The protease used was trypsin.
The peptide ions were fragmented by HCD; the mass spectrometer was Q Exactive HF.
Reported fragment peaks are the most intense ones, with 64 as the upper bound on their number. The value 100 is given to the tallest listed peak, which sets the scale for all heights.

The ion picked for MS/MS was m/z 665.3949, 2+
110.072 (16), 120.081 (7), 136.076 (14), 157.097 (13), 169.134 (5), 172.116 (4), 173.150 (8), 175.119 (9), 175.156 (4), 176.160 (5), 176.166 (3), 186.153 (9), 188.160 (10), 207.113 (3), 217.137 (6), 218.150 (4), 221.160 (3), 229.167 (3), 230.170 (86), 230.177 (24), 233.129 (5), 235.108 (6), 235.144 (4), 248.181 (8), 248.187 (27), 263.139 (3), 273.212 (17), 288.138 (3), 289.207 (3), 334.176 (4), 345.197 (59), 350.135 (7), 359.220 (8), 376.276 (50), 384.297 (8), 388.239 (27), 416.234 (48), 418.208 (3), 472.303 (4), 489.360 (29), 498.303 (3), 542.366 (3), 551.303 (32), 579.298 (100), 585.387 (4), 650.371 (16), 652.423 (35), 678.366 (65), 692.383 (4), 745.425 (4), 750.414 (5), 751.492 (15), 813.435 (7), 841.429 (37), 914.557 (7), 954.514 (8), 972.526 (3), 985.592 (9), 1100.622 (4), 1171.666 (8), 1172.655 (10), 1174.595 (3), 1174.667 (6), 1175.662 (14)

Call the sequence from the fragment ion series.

The precursor appears at m/z 665.3949 with charge 2+; its neutral mass is 1328.775 Da.

y ions read from the C-terminal end; the starting point is water plus a proton (19.018):
y1 376.276: +357.258 = K(+229.16)
y2 489.360: +113.084 = L/I
y3 652.423: +163.063 = Y
y4 751.492: +99.069 = V
y5 914.557: +163.065 = Y
y6 985.592: +71.035 = A
Step from the last y ion to MH+: 344.19 = D with the terminal +229.16

b series | from N-terminus | start H+ (1.007):
b1 345.197: +344.190 = D with the terminal +229.16
b2 416.234: +71.037 = A
b3 579.298: +163.064 = Y
b4 678.366: +99.068 = V
b5 841.429: +163.063 = Y
b6 954.514: +113.085 = L/I
Beyond the last b ion, up to the whole peptide (MH+, less water): 357.26 = K(+229.16)

The peptide comes out as [TMT6plex]-DAYVYLK[TMT6plex], calculated mass 1328.775 Da. Telling L from I takes more than these masses.

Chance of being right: 99%
Fragment assignments:
136.076	immonium Y
207.113	int AY-CO
230.170	tag ion
235.108	int AY
235.144	int YV-CO
263.139	int YV
334.176	int AYV
345.197	b1+
376.276	y1+
388.239	a2+
416.234	b2+
489.360	y2+
551.303	a3+
579.298	b3+
650.371	a4+
652.423	y3+
678.366	b4+
751.492	y4+
813.435	a5+
841.429	b5+
914.557	y5+
954.514	b6+
985.592	y6+